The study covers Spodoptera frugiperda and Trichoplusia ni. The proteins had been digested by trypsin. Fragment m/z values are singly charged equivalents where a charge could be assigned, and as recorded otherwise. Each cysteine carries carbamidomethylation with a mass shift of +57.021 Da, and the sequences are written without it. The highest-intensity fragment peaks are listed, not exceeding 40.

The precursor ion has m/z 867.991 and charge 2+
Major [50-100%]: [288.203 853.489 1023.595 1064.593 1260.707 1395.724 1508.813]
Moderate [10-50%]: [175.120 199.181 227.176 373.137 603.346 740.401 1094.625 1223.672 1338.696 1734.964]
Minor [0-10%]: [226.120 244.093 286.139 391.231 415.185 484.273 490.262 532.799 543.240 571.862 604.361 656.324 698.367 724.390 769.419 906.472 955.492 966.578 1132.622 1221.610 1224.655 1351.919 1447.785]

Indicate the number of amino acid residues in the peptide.
Length: 16 residues.

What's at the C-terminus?
Arginine (R)

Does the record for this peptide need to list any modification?
No, nothing to report.

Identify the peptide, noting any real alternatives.
LLIGDEAGILHLSDIR
Estimated probability: 99%

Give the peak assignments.
1395.724: y13; 288.203: y2; 1508.813: y14; 1023.595: y9; 853.489: y7; 1094.625: y10; 740.401: y6; 199.181: a2; 227.176: b2; 373.137: int. GDEA; 1223.672: y11; 603.346: y5; 1338.696: y12; 175.120: y1; 698.367: y13^2+; 966.578: y8; 769.419: b8; 286.139: int. IGD; 1447.785: b14; 490.262: y4; 1132.622: b11; 724.390: b14^2+; 415.185: int. IGDE

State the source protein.
Methylosome protein 50-like (LOC113504424, A0A7E5WP55, Trichoplusia ni), residues 230 to 245.

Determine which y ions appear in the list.
y1, y2, y4, y5, y6, y7, y8, y9, y10, y11, y12, y13 and y14.